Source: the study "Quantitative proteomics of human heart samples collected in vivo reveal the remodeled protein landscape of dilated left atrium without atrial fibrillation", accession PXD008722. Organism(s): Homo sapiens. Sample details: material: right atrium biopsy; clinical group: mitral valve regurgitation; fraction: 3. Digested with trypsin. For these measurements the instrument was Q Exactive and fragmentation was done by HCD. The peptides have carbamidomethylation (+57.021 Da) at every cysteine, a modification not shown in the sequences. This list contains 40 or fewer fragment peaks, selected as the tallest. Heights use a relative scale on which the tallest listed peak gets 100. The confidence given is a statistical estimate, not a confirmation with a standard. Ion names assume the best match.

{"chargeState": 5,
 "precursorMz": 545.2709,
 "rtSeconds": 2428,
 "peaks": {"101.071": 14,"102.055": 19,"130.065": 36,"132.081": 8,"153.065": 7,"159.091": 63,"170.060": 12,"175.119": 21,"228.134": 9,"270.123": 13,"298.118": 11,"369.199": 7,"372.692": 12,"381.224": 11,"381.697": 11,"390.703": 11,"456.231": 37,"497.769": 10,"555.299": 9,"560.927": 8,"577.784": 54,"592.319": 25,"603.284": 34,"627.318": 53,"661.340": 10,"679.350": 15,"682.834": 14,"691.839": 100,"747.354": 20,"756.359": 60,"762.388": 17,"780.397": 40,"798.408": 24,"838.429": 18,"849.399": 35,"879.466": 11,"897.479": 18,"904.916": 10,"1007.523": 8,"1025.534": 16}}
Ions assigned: 175.119 y1; 369.199 y3; 456.231 y4; 555.299 y5; 838.429 y7; 497.769 y8++; 577.784 y9++; 627.318 y10++; 691.839 y11++; 756.359 y12++; 849.399 y13++; 798.408 b7; 897.479 b8; 1025.534 b9; 682.834 y11-H2O++; 747.354 y12-H2O++; 904.916 y14-NH3++; 381.224 b3-H2O; 592.319 b5-H2O; 679.350 b6-H2O; 780.397 b7-H2O; 390.703 b7-H2O++; 879.466 b8-H2O; 1007.523 b9-H2O; 102.055 a1; 228.134 int VQ; 101.071 Imm-Q; 159.091 Imm-W
Best hit: EIRPNSTVQWEEVCRPWVSGHR
Estimated confidence: 99%
Mods: only the fixed ones; Formula: C118H180N38O35S; Precursor mass error: -0.5 ppm; Backbone bonds with an ion: 13 of 21; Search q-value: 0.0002; Neutral mass: 2721.318 Da; Order not fixed by the main ion series: E1-T7, P16-W17, G20-H21